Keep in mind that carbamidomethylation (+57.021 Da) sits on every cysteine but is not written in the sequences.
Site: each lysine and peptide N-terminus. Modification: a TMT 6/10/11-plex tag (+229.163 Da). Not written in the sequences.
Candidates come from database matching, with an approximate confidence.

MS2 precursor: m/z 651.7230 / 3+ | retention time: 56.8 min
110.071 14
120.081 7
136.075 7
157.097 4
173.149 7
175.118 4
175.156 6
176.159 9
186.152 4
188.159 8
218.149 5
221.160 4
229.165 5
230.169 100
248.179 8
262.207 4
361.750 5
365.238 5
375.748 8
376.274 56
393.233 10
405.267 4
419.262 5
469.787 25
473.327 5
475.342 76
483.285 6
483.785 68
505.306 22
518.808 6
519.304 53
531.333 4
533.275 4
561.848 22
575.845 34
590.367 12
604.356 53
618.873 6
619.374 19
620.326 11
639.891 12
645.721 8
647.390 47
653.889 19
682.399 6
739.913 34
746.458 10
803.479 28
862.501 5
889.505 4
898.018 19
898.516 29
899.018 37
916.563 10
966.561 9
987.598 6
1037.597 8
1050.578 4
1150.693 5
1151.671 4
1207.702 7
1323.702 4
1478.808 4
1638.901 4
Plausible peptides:
1. YKSEALGVGDVK (prob. 0.99)
Modified residues: only the fixed ones
Molecular formula: C80[13C]12H152N17[15N]3O25
Theoretical neutral mass: 1952.1551 Da
Error: -4.1 ppm
Explained intensity: 66%
Backbone bonds with an ion: 11 of 11
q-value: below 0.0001
Protein's organism: Mus musculus
Measured neutral mass: 1952.147 Da
Matched peaks: [(136.075, "imm(Y)"), (157.097, "int. GV"), (230.169, "intact tag"), (365.238, "a1"), (375.748, "b2 2+"), (376.274, "y1"), (393.233, "b1"), (419.262, "b3 2+"), (475.342, "y2"), (483.785, "b4 2+"), (519.304, "b5 2+"), (575.845, "b6 2+"), (590.367, "y3"), (604.356, "b7 2+"), (645.721, "precursor-H2O 3+"), (647.390, "y4"), (653.889, "b8 2+"), (682.399, "b9 2+"), (739.913, "b10 2+"), (746.458, "y5"), (803.479, "y6"), (916.563, "y7"), (966.561, "b4"), (987.598, "y8"), (1037.597, "b5"), (1150.693, "b6"), (1207.702, "b7"), (1478.808, "b10")]

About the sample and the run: The sample under study is from Mus musculus. Sample details: material: CD4+ T cell blasts; extract: streptavidin affinity purification; mixed: p110δ-AviTag vs control pull-down, unstimulated vs TCR-stimulated. The proteins had been digested by trypsin. MS2 spectra: HCD, acquired on Q Exactive Plus.